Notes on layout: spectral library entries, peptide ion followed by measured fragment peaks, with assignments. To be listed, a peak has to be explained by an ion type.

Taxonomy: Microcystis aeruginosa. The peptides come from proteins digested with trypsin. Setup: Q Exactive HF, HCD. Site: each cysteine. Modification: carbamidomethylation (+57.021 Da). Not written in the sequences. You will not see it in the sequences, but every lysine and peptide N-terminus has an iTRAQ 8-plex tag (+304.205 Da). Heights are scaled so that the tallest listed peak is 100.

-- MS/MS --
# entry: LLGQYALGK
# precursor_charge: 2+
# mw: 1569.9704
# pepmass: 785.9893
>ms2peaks
101.071[11] "immonium Q"
136.076[26] "immonium Y"
299.171[6] "LGQ internal"
390.299[19] "a1"
418.293[100] "b1"
451.314[60] "y1"
491.312[11] "y2-NH3"
503.381[8] "a2"
508.337[43] "y2"
531.377[25] "b2"
588.400[13] "b3"
621.428[16] "y3"
688.462[6] "a4"
692.461[11] "y4"
716.458[21] "b4"
851.523[8] "a5"
855.517[7] "y5"
879.524[16] "b5"
950.560[14] "b6"
1040.605[10] "y7"
1063.646[7] "b7"
1153.686[9] "y8"
Probability correct: 99%